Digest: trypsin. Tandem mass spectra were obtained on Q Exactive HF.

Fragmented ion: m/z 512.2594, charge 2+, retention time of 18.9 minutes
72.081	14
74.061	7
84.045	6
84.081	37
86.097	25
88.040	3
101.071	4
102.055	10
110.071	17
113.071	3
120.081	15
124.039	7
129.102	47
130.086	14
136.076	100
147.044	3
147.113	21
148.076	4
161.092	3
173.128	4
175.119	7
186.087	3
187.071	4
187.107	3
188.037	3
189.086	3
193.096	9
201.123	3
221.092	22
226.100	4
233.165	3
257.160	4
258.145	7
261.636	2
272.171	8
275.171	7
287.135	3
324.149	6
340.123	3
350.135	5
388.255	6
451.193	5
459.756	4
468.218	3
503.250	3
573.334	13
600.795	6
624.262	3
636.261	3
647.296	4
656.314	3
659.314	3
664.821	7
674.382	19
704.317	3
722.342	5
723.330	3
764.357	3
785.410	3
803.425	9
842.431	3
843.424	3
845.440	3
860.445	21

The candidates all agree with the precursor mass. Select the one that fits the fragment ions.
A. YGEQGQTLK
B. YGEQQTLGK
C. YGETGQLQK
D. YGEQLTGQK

Result: C, YGETGQLQK. Matched b and y ions stand at 6 for A, 6 for B, 10 for C and 7 for D.

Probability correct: 99%
Matched peaks: 74.06 imm(T), 84.05 imm(E-H2O), 84.08 imm(K-NH3), 86.10 imm(L/I), 101.07 imm(Q), 102.06 imm(E), 129.10 y1-H2O, 130.09 y1-NH3, 136.08 imm(Y), 147.11 y1, 186.09 internal GQ, 187.07 internal GE, 193.10 a2, 221.09 b2, 257.16 y2-H2O, 258.15 y2-NH3, 275.17 y2, 287.14 internal TGQ, 350.14 b3, 388.26 y3, 503.25 precursor-H2O(2+), 573.33 y5, 636.26 b6, 674.38 y6, 785.41 y7-H2O, 803.43 y7, 842.43 y8-H2O, 843.42 y8-NH3, 860.45 y8